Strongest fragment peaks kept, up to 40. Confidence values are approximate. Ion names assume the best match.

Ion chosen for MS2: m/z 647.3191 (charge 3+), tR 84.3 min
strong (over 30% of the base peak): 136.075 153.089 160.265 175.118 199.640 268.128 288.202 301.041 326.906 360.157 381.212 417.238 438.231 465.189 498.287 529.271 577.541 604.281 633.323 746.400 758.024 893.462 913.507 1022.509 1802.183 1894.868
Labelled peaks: y1 175.12, b6^2+ 360.16, y3 417.24, y7-H2O^2+ 438.23, b5 604.28, y5 633.32, y6 746.40, y7 893.46
Best candidate: SHEHIDVQTFITDLER
Chance of being right: 90%
Molecular formula: C84H130N24O29 | Matched intensity: 38% | Protein match: Penicillin-binding protein activator LpoB (NITMOv2_3177, A0A0K2GF46) | Position in protein: 87-102 | Species: Nitrospira moscoviensis

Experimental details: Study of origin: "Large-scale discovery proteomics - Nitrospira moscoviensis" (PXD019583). Source species: Nitrospira moscoviensis. Experimental condition: run type: fraction series; strain: M-1; genome: NZ_CP011801.1; material: cells; medium: NOB mineral salts medium with nitrite; setting: membrane bioreactor, steady state; extract: soluble protein fraction, high pH reversed-phase fractionated; fraction: high pH fraction 4. For digestion, trypsin was used. The peptides were measured on Q Exactive.